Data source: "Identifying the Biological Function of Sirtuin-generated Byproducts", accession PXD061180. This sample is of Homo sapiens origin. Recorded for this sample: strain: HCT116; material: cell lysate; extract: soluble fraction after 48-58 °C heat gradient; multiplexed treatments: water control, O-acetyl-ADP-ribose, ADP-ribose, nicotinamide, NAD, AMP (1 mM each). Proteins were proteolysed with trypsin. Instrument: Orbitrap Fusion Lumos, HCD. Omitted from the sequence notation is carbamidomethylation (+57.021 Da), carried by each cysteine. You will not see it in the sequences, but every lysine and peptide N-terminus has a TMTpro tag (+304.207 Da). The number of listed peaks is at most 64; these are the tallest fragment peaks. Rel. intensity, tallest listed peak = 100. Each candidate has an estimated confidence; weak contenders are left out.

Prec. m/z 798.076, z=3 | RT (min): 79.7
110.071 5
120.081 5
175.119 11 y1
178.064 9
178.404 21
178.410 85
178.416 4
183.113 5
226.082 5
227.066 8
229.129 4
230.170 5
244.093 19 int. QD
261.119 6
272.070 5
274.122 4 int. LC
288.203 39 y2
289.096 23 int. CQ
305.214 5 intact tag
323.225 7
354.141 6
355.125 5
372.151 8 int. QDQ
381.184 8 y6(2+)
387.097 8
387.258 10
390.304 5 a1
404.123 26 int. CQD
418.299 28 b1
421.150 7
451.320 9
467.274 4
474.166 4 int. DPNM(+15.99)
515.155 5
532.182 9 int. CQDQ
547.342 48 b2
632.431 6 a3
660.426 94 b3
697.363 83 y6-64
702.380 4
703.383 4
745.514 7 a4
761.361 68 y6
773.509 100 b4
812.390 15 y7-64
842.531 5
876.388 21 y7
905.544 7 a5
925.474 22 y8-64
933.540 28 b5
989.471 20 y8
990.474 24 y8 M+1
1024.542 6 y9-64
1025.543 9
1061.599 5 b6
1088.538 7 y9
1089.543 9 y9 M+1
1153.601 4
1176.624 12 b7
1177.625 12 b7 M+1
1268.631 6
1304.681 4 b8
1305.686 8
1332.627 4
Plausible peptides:
1. IELLCQDQVLDPNM(+15.99)DLR (prob. 99%)
Chemical formula: C95[13C]7H171N25[15N]2O34S2
Calculated monoisotopic mass: 2391.2099 Da
Matched intensity: 74%
Bonds covered: 13 of 16
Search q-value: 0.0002
Species: Homo sapiens
Residues the ladder does not order: P12-D15